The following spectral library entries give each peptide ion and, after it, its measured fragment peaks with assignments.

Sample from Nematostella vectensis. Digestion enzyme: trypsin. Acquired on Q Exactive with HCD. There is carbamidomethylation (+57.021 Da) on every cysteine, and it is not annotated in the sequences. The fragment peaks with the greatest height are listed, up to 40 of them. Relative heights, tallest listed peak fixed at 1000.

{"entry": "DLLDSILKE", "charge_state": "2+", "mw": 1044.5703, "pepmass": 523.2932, "mass": [73.20, 74.06, 84.04, 84.08, 86.10, 86.10, 88.04, 97.93, 101.07, 102.06, 108.04, 120.07, 120.08, 129.10, 130.05, 132.10, 136.08, 148.06, 172.10, 173.13, 183.11, 185.16, 201.12, 215.14, 229.12, 233.15, 242.19, 244.17, 249.16, 276.16, 298.14, 314.21, 316.15, 342.20, 389.24, 411.22, 429.23, 589.36, 704.38, 817.47], "int": [167, 68, 42, 96, 661, 15, 21, 23, 17, 57, 37, 13, 198, 306, 16, 53, 62, 64, 19, 17, 84, 15, 1000, 18, 346, 47, 135, 13, 19, 186, 74, 14, 116, 21, 67, 47, 66, 17, 108, 103], "ion": ["", "", "imm(E-18)", "imm(K-17)", "imm(L/I)", "", "a1", "", "", "imm(E)", "", "", "", "", "y1-18", "", "", "y1", "", "", "", "", "a2", "", "b2", "", "internal-LK", "", "", "y2", "internal-LDS-18", "a3", "internal-LDS", "b3", "y3", "", "internal-LLDS", "y5", "y6", "y7"]}
Est. probability: 99%

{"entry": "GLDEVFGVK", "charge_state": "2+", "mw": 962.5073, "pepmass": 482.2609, "mass": [70.03, 70.07, 72.08, 84.05, 84.08, 86.10, 102.06, 104.05, 110.07, 120.08, 129.10, 132.08, 132.10, 136.08, 141.10, 143.05, 145.06, 147.11, 159.09, 173.06, 173.13, 185.16, 187.07, 187.09, 201.12, 204.13, 213.16, 235.12, 247.14, 274.12, 278.15, 302.09, 303.20, 323.16, 450.27, 549.28, 549.34, 661.37, 662.42, 719.38], "int": [48, 118, 156, 58, 72, 1000, 96, 139, 36, 172, 164, 37, 110, 44, 45, 36, 72, 62, 41, 86, 49, 59, 31, 44, 38, 129, 37, 35, 32, 89, 40, 83, 70, 43, 87, 33, 59, 42, 35, 65], "ion": ["", "", "imm(V)", "imm(E-18)", "imm(K-17)", "imm(L/I)", "imm(E)", "", "", "imm(F)", "y1-18", "", "", "", "", "", "", "y1", "", "", "", "", "", "", "", "", "", "", "internal-VF", "", "", "", "y3", "", "y4", "", "y5", "", "", ""]}
Est. probability: 95%

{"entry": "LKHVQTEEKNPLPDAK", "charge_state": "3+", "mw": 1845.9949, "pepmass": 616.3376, "mass": [129.10, 130.09, 147.11, 175.12, 181.11, 200.14, 209.10, 209.14, 211.14, 213.09, 218.15, 231.12, 237.13, 240.14, 242.19, 361.23, 412.22, 430.23, 475.22, 478.31, 483.74, 535.95, 547.30, 595.32, 604.33, 640.37, 709.39, 724.33, 734.88, 751.35, 754.41, 758.34, 794.41, 803.41, 815.44, 852.42, 930.46, 965.50, 1022.49, 1093.56], "int": [1000, 81, 156, 53, 48, 61, 126, 86, 54, 67, 572, 99, 97, 79, 168, 54, 48, 450, 55, 47, 77, 102, 73, 67, 114, 397, 72, 46, 112, 49, 167, 70, 49, 294, 74, 49, 51, 76, 55, 49], "ion": ["y1-18", "y1-17", "y1", "", "", "y2-18", "", "internal-HV-28", "internal-PL", "internal-PD", "y2", "", "internal-HV", "", "b2", "b3-18", "y4-18", "y4", "", "b4", "", "y14^3+", "b9^2+", "b10-18^2+", "b10^2+", "y6", "b12^2+", "", "y13^2+", "", "y7", "", "y14-18^2+", "y14^2+", "b14^2+", "", "", "b8", "", ""]}
Est. probability: 99%